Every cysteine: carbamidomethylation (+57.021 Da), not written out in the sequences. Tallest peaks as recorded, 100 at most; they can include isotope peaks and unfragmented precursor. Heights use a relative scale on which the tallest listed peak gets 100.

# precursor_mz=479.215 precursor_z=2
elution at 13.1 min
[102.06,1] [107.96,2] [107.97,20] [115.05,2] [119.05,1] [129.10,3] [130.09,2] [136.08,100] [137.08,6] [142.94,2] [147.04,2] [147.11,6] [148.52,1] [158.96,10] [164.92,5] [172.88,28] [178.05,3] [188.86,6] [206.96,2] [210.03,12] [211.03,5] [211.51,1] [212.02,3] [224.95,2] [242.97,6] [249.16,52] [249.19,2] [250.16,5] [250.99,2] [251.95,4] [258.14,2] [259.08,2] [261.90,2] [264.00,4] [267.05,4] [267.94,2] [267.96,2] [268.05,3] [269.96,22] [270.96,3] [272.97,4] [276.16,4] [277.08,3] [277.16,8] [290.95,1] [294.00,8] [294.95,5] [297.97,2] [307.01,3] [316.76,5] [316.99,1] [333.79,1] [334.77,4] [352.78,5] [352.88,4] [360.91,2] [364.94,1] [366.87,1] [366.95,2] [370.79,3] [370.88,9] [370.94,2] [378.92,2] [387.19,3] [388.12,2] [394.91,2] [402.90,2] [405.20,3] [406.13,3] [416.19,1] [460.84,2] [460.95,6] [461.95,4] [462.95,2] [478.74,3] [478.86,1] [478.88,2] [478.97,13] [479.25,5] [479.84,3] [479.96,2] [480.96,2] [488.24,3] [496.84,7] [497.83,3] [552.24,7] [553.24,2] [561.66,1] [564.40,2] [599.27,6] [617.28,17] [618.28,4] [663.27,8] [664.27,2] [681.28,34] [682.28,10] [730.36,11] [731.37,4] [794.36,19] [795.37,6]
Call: YLEM[Oxidation]EEK - confident
Modified residues: oxidation on M4; Theoretical neutral mass: 956.4161 Da; Intensity explained: 53%; Bond coverage: 6 of 6; Measured neutral mass: 956.415 Da; Residues whose order the peaks leave open: none
Peak assignments:
102.06,immonium E
129.10,y1-H2O
130.09,y1-NH3
136.08,immonium Y
137.08,immonium Y isotope
147.11,y1
249.16,a2
250.16,a2 isotope
258.14,y2-H2O
259.08,EM[Oxidation]-H2O internal
276.16,y2
277.08,EM[Oxidation] internal
277.16,b2
387.19,y3-H2O
388.12,EM[Oxidation]E-H2O internal
405.20,y3
406.13,EM[Oxidation]E internal
488.24,y4-CH4SO
552.24,y4
553.24,y4 isotope
617.28,y5-CH4SO
618.28,b5-CH4SO
663.27,y5-H2O
664.27,y5-H2O isotope
681.28,y5
682.28,y5 isotope
730.36,y6-CH4SO
731.37,y6-CH4SO isotope
794.36,y6
795.37,y6 isotope

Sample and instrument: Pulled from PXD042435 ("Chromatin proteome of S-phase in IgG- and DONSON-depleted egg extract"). Derived from Xenopus laevis. Conditions of this sample: material: egg extract replicating chromatin; fraction: band 03. Enzyme used for proteolysis: trypsin. Mass spectrometer: Orbitrap Fusion Lumos.